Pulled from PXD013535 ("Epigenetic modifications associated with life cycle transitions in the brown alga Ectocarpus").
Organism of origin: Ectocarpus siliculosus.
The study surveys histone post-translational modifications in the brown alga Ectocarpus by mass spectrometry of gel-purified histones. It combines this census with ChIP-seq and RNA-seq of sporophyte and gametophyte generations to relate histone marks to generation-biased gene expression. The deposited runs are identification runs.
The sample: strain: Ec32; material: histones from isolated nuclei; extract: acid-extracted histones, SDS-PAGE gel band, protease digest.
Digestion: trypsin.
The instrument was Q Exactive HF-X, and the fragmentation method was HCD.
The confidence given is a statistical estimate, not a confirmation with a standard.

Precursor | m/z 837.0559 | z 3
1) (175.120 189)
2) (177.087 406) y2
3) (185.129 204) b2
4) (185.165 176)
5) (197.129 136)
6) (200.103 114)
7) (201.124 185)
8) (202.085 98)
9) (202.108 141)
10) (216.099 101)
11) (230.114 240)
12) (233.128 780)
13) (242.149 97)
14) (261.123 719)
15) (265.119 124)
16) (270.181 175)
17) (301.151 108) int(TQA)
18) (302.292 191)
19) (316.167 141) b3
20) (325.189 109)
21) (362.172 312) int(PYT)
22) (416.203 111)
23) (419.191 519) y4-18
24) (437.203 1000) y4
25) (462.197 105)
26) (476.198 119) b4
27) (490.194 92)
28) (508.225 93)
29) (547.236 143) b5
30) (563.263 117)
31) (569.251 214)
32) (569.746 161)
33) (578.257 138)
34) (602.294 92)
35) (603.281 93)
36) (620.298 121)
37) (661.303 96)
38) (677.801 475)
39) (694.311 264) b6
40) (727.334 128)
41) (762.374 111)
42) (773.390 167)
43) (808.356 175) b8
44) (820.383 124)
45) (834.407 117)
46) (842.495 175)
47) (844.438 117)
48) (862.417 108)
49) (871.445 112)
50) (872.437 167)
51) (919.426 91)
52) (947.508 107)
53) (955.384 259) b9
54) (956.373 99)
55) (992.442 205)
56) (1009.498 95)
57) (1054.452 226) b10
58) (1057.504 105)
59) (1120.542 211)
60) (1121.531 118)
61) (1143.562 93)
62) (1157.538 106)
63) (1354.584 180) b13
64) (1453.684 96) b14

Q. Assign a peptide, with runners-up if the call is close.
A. LAMC[Carbamidomethyl]AFGGM[Oxidation]VTQAVLTNSGFPYTG
Probability correct: 99%
Also possible: none found

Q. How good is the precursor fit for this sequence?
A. Theory gives m/z 837.0569; the error is then -1.1 ppm.

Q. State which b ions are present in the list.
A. b2, b3, b4, b5, b6, b8, b9, b10, b13 and b14.

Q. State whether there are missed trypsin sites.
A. None present.